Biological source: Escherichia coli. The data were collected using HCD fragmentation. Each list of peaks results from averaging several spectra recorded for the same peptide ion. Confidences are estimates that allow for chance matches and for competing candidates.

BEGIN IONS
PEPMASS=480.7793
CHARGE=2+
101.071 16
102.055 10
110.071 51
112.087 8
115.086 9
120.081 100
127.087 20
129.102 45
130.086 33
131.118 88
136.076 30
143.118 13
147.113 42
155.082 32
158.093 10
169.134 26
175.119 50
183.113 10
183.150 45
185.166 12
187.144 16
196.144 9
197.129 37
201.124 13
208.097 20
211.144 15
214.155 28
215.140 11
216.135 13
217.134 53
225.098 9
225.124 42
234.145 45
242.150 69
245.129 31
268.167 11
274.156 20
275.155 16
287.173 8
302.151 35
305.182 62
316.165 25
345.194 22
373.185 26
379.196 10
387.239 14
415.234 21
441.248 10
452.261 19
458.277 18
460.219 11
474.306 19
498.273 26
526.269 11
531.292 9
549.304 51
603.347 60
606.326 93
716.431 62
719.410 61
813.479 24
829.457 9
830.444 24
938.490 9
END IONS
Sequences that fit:
1. FPLETVVR 0.95
Formula: C45H73N11O12
Intensity explained: 23%
Protein: Peptidoglycan hydrolase FlgJ (flgJ, P75942)
Protein positions: 116-123
Residues the ladder does not order: T5-V7
What each peak is: y1 = 175.119, y4 = 474.306, y5 = 603.347, y6 = 716.431, y7 = 813.479, b2 = 245.129, y1-17 = 158.093, a2 = 217.134, imm E = 102.055, imm R-17 = 112.087, imm F = 120.081
Another precursor seems to contribute: IQLGPFASK, charge 2, m/z 480.78; its peaks: y1 = 147.113, y2 = 234.145, b2 = 242.150, y3 = 305.182, y5 = 549.304, y6 = 606.326, y7 = 719.410